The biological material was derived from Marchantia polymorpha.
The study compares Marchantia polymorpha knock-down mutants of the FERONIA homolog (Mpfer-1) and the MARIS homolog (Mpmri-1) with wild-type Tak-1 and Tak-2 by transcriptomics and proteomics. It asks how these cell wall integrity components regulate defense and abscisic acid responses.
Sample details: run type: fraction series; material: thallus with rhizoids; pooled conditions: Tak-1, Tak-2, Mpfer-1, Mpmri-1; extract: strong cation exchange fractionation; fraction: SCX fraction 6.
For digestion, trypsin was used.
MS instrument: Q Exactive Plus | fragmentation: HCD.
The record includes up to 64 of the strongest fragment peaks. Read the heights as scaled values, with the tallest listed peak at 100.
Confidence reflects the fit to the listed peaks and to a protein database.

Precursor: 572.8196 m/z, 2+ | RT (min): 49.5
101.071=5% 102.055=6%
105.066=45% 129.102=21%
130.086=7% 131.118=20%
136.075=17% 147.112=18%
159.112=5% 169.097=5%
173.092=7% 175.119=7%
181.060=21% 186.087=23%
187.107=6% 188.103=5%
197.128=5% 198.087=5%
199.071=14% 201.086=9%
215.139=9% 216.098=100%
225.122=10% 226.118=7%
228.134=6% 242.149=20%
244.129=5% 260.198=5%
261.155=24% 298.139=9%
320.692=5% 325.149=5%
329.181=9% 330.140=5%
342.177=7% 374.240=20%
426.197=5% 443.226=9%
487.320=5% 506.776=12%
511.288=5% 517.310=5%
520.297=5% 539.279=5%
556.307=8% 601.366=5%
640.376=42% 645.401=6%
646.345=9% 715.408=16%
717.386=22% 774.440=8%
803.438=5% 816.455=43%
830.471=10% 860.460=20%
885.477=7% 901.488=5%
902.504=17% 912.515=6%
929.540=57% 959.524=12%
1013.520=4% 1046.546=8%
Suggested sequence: SQLTNNILNK
Confidence in the match: near certain, 99%
Elemental formula: C48H85N15O17; Calculated mass: 1143.6248 Da; Share of listed intensity explained: 50%; Backbone bonds with an ion: 8 of 9; Protein: DNA-directed RNA polymerase subunit beta'' (rpoC2, P06274); Residues: 536-545; Protein's organism: Marchantia polymorpha; Neutral mass: 1143.625 Da
Peak annotations:
* 147.112 = y1
* 261.155 = y2
* 374.240 = y3
* 487.320 = y4
* 601.366 = y5
* 715.408 = y6
* 816.455 = y7
* 929.540 = y8
* 216.098 = b2
* 329.181 = b3
* 129.102 = y1-H2O
* 130.086 = y1-NH3
* 244.129 = y2-NH3
* 912.515 = y8-NH3
* 520.297 = y9-H2O^2
* 198.087 = b2-H2O
* 199.071 = b2-NH3
* 188.103 = a2
* 197.128 = int LT-H2O
* 215.139 = int LT
* 228.134 = int NI
* 242.149 = int QL
* 330.140 = int TNN
* 342.177 = int NNI
* 443.226 = int LTNN
* 101.071 = imm. Q
Another precursor seems to contribute: VSELAEQITR (2+), giving y1 175.119, b2 187.107, y4 517.310, y6 717.386, y7 830.471, y9 1046.546